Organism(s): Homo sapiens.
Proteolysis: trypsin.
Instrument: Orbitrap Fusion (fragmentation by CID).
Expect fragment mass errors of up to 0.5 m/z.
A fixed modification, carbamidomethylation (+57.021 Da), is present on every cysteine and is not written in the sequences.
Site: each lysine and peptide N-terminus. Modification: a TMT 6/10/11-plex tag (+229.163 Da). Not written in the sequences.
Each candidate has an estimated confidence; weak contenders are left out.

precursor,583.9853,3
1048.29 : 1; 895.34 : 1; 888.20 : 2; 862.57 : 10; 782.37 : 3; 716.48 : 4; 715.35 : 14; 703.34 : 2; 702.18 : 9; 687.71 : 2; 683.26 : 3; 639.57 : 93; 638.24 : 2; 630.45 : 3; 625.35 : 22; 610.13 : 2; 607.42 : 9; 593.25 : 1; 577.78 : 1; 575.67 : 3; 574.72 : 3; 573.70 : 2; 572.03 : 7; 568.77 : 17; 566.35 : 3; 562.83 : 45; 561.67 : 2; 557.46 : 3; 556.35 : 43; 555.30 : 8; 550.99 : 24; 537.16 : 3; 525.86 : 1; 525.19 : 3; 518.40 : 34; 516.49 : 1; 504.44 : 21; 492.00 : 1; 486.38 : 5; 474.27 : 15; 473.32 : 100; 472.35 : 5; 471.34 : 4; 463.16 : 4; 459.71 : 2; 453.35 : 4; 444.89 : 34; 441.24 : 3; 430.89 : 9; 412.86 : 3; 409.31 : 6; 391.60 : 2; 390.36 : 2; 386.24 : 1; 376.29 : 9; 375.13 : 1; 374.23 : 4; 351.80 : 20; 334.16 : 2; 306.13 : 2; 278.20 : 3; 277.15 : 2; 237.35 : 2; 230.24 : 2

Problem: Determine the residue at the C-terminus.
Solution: Lysine, symbol K.

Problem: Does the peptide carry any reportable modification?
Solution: Yes, the following: oxidation on M4.

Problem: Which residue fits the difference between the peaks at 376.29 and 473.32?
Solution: Gap: 97.03 | Match: proline (P) | Residue mass: 97.05

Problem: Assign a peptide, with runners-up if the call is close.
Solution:
  TSHM(ox)WFEIPK, almost certain, 98%

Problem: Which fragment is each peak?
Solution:
y1 +K 376.29
y2 +P 473.32
y2²⁺ 237.35
y4 +EI 715.35
y5 +F 862.57
b3 +TSH 555.30
b3²⁺ 278.20
b4²⁺ +M(ox) 351.80
b5²⁺ +W 444.89
b6²⁺ +F 518.40
b8²⁺ +EI 639.57
b8-H2O²⁺ 630.45
y2 M+1 474.27
y4 M+1 716.48